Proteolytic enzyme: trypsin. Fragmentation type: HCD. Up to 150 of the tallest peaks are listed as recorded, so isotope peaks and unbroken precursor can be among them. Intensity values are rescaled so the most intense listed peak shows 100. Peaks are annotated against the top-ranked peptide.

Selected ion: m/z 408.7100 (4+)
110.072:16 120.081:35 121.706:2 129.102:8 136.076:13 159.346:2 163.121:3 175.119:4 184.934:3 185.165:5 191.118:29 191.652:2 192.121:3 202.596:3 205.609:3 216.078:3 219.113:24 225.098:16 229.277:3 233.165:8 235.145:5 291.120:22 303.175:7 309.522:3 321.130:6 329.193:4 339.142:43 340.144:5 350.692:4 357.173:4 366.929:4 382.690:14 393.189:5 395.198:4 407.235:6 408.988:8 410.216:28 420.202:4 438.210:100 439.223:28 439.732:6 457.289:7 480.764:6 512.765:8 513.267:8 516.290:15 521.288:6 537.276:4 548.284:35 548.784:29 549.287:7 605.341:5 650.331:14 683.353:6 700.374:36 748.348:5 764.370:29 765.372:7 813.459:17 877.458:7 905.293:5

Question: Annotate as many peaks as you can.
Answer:
110.072 imm H
120.081 imm F
175.119 y(1)
191.118 int AF-CO
192.121 int AF-CO iso1
219.113 int AF
225.098 b(2)
321.130 b(3)-H2O
329.193 y(3)-CH4SO
339.142 b(3)
340.144 b(3) iso1
350.692 y(6)-CH4SO 2+
382.690 y(6) 2+
393.189 y(3)
410.216 a(4)
420.202 b(4)-H2O
438.210 b(4)
457.289 y(4)-CH4SO
480.764 y(8)-CH4SO 2+
512.765 y(8) 2+
513.267 y(8) 2+ iso1
521.288 y(4)
537.276 b(5)
548.284 y(9) 2+
548.784 y(9) 2+ iso1
549.287 y(9) 2+ iso2
650.331 y(5)
700.374 y(6)-CH4SO
764.370 y(6)
765.372 y(6) iso1
813.459 y(7)-CH4SO
877.458 y(7)

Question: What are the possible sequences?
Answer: HSNVVAFINEKM(ox)AR (prob. 0.90)